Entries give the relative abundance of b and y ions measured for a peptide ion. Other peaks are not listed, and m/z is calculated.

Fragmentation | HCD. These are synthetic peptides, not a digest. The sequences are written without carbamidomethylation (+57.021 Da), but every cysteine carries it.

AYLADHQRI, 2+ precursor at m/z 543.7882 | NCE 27
235.108 = 749 <b2>
277.164 = 60 <y4++>
288.203 = 60 <y2>
334.677 = 60 <y5++>
348.192 = 310 <b3>
370.196 = 330 <y6++>
416.262 = 140 <y3>
419.229 = 30 <b4>
426.738 = 849 <y7++>
478.241 = 140 <b8++>
508.270 = 360 <y8++>
534.256 = 40 <b5>
553.320 = 360 <y4>
668.347 = 460 <y5>
671.315 = 50 <b6>
739.385 = 999 <y6>
799.373 = 20 <b7>
852.469 = 789 <y7>
1015.532 = 20 <y8>

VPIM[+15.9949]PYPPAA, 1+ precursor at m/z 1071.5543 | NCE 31
197.128 = 50 <b2>
258.145 = 110 <y3>
310.213 = 60 <b3>
355.198 = 999 <y4>
457.248 = 290 <b4>
518.261 = 20 <y5>
554.301 = 100 <b5>
615.314 = 70 <y6>
717.364 = 200 <b6>
762.349 = 20 <y7>
814.417 = 20 <b7>

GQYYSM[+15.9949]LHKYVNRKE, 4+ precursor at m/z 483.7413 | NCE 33
148.060 = 330 <y1>
186.087 = 519 <b2>
349.151 = 30 <b3>
396.228 = 20 <y9+++>
404.719 = 40 <y6++>
445.240 = 40 <y10+++>
468.767 = 110 <y7++>
474.250 = 400 <y11+++>
528.605 = 330 <y12+++>
537.296 = 280 <y8++>
546.299 = 130 <y4>
582.959 = 120 <y13+++>
593.838 = 230 <y9++>
645.368 = 150 <y5>
667.356 = 190 <y10++>
710.872 = 999 <y11++>
792.404 = 490 <y12++>
808.431 = 230 <y6>
936.526 = 130 <y7>
1073.585 = 50 <y8>

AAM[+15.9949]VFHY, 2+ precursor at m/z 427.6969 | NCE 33
143.081 = 360 <b2>
182.081 = 230 <y1>
290.117 = 110 <b3>
319.140 = 999 <y2>
356.660 = 50 <y5++>
389.185 = 20 <b4>
392.178 = 30 <y6++>
466.208 = 400 <y3>
565.277 = 270 <y4>
712.312 = 220 <y5>
783.349 = 70 <y6>

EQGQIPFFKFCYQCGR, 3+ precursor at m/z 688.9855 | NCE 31
175.119 = 40 <y1>
232.140 = 30 <y2>
258.108 = 80 <b2>
443.188 = 40 <b4>
520.230 = 70 <y4>
556.273 = 20 <b5>
559.747 = 130 <y8++>
633.281 = 220 <y9++>
683.293 = 130 <y5>
706.816 = 120 <y10++>
755.342 = 999 <y11++>
811.884 = 120 <y12++>
843.324 = 260 <y6>
904.424 = 100 <y14++>
990.392 = 470 <y7>
1118.487 = 170 <y8>
1265.555 = 120 <y9>
1412.624 = 30 <y10>
1509.677 = 90 <y11>

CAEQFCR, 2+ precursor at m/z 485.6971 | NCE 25
175.119 = 120 <y1>
232.075 = 509 <b2>
305.642 = 10 <y4++>
335.150 = 220 <y2>
361.118 = 270 <b3>
370.163 = 20 <y5++>
405.682 = 20 <y6++>
482.218 = 450 <y3>
489.176 = 70 <b4>
610.277 = 490 <y4>
636.245 = 30 <b5>
739.319 = 999 <y5>
810.356 = 240 <y6>

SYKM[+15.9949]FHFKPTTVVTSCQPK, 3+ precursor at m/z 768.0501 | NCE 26
147.113 = 242 <y1>
244.166 = 575 <y2>
251.103 = 182 <b2>
379.198 = 182 <b3>
543.266 = 454 <b8++>
609.313 = 605 <y11++>
619.287 = 394 <y5>
642.316 = 272 <b10++>
673.301 = 242 <b5>
673.361 = 394 <y12++>
720.334 = 969 <y6>
742.374 = 666 <b12++>
746.895 = 272 <y13++>
791.908 = 394 <b13++>
815.424 = 242 <y14++>
819.403 = 999 <y7>
888.959 = 303 <y15++>
918.471 = 545 <y8>
957.429 = 454 <b7>
962.476 = 515 <y16++>
1019.519 = 424 <y9>
1085.524 = 454 <b8>
1120.567 = 182 <y10>
1217.620 = 848 <y11>

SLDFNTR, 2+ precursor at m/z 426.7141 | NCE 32
175.119 = 60 <y1>
201.123 = 150 <b2>
276.167 = 30 <y2>
316.150 = 30 <b3>
390.210 = 80 <y3>
537.278 = 390 <y4>
652.305 = 999 <y5>
765.389 = 30 <y6>

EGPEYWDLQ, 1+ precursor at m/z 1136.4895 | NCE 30
147.076 = 500 <y1>
187.071 = 100 <b2>
260.160 = 932 <y2>
284.124 = 799 <b3>
413.167 = 533 <b4>
561.267 = 533 <y4>
576.230 = 999 <b5>
724.330 = 133 <y5>
762.309 = 899 <b6>
877.336 = 566 <b7>
950.425 = 300 <y7>
990.420 = 533 <b8>

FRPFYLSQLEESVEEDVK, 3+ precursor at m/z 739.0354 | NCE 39
147.113 = 500 <y1>
246.181 = 579 <y2>
304.177 = 420 <b2>
356.184 = 70 <b5++>
361.208 = 280 <y3>
412.726 = 170 <b6++>
456.242 = 80 <b7++>
490.251 = 330 <y4>
548.298 = 320 <b4>
619.293 = 480 <y5>
641.335 = 50 <b10++>
711.361 = 999 <b5>
718.362 = 170 <y6>
805.394 = 360 <y7>
824.445 = 450 <b6>
911.477 = 250 <b7>
934.436 = 300 <y8>
1039.536 = 559 <b8>
1063.479 = 170 <y9>
1152.620 = 70 <b9>
1176.563 = 90 <y10>
1281.663 = 50 <b10>

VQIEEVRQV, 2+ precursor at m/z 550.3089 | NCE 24
118.086 = 10 <y1>
228.134 = 709 <b2>
246.145 = 20 <y2>
341.218 = 120 <b3>
402.246 = 90 <y3>
436.745 = 50 <y7++>
470.261 = 40 <b4>
491.769 = 130 <b8++>
500.775 = 110 <y8++>
501.314 = 70 <y4>
599.304 = 30 <b5>
630.357 = 140 <y5>
698.372 = 20 <b6>
759.400 = 390 <y6>
854.473 = 40 <b7>
872.484 = 999 <y7>
982.532 = 20 <b8>
1000.542 = 20 <y8>

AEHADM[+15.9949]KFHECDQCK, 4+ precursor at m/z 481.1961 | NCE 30
147.113 = 216 <y1>
201.087 = 182 <b2>
307.143 = 272 <y2>
338.146 = 352 <b3>
361.827 = 45 <b9+++>
409.183 = 79 <b4>
435.202 = 91 <y3>
466.858 = 999 <y10+++>
488.684 = 204 <y7++>
524.210 = 942 <b5>
528.880 = 170 <y12+++>
542.237 = 79 <b9++>
550.229 = 272 <y4>
562.218 = 579 <y8++>
574.566 = 806 <y13+++>
617.580 = 91 <y14+++>
626.266 = 340 <y9++>
699.784 = 68 <y10++>
710.260 = 340 <y5>
757.297 = 68 <y11++>
792.816 = 182 <y12++>
839.302 = 261 <y6>
976.361 = 57 <y7>

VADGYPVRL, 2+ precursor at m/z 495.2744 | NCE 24
132.102 = 20 <y1>
171.113 = 390 <b2>
242.666 = 10 <y4++>
286.140 = 120 <b3>
288.203 = 30 <y2>
343.161 = 60 <b4>
429.727 = 20 <b8++>
445.740 = 20 <y8++>
484.324 = 869 <y4>
506.225 = 110 <b5>
647.388 = 110 <y5>
704.409 = 320 <y6>
819.436 = 999 <y7>
890.473 = 330 <y8>